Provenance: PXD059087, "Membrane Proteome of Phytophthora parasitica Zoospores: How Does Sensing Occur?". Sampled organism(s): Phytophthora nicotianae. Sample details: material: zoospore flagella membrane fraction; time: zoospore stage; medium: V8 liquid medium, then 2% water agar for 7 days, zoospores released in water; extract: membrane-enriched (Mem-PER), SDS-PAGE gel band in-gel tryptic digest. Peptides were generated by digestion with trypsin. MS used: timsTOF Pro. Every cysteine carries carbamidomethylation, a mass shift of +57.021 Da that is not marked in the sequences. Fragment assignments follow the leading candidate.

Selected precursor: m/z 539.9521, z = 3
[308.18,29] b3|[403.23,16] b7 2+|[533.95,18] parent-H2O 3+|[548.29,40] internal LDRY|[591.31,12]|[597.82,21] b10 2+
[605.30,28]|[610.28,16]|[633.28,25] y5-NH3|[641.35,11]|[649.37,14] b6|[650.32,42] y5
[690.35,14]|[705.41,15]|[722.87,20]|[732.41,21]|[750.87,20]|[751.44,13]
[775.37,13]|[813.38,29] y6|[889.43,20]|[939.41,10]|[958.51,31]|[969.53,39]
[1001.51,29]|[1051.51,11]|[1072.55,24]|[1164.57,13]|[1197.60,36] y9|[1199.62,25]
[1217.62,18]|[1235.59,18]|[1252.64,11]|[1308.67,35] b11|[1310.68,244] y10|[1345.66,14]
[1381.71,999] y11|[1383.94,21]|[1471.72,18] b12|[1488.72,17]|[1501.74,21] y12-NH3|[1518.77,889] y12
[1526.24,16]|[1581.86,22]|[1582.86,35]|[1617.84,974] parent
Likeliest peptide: VHAILDRYPENYK 99%
Modified residues: none
Molecular formula: C74H112N20O21
Mass error: +2.1 ppm
Cleavages seen: 10 of 12
Measured neutral mass: 1616.834 Da
Residues the ladder does not order: L5-D6, P9-E10